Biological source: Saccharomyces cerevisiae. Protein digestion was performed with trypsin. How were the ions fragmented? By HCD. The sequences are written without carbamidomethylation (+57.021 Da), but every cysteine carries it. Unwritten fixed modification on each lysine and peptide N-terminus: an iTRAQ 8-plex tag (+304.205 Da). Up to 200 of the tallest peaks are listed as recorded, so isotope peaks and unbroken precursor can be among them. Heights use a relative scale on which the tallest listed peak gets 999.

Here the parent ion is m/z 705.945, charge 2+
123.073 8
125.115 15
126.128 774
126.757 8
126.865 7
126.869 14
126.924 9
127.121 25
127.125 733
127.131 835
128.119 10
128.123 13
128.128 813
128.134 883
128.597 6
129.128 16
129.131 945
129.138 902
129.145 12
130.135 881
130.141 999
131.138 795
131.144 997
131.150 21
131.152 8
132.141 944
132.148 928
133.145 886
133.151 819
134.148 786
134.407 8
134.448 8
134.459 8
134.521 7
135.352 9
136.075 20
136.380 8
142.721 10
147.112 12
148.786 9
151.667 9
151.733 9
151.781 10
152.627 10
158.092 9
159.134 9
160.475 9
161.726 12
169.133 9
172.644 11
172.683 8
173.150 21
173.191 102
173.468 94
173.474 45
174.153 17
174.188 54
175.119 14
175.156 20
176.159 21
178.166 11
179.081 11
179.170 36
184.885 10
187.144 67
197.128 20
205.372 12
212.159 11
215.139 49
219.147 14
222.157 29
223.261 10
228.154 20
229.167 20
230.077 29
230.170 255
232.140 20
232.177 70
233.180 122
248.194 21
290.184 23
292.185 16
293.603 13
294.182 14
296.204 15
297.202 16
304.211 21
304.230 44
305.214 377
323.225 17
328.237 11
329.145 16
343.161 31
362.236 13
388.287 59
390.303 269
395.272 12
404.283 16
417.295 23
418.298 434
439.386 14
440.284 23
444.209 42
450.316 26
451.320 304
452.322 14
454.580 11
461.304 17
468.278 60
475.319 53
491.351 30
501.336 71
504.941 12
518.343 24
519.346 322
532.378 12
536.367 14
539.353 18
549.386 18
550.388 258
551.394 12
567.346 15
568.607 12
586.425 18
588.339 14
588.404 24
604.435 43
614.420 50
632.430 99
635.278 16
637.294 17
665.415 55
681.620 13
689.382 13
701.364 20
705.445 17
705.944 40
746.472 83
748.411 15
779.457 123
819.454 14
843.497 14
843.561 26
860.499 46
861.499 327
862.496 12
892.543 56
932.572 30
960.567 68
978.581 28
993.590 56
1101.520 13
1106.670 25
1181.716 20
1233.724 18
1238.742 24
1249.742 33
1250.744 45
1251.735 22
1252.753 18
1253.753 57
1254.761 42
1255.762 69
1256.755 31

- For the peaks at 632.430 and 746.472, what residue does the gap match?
  The gap is 114.042, which matches asparagine (N), residue mass 114.043.

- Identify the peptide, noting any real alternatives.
  1. LTINDVK 99%

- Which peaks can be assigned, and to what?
  intact tag = 305.214, int NDV = 329.145, int IND = 343.161, a1 = 390.303, b1 = 418.298, int TIND = 444.209, y1 = 451.320, y1 isotope = 452.322, a2 = 491.351, b2-H2O = 501.336, b2 = 519.346, y2-H2O = 532.378, y2 = 550.388, y2 isotope = 551.394, a3 = 604.435, b3-H2O = 614.420, b3 = 632.430, y3 = 665.415, prec^2 = 705.944, b4 = 746.472, y4 = 779.457, b5-H2O = 843.497, b5 = 861.499, b5 isotope = 862.496, y5 = 892.543, a6 = 932.572, b6 = 960.567, y6 = 993.590

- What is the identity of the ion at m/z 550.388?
  m/z 550.388 is due to y2, that is, the last 2 residues (VK), charge 1+.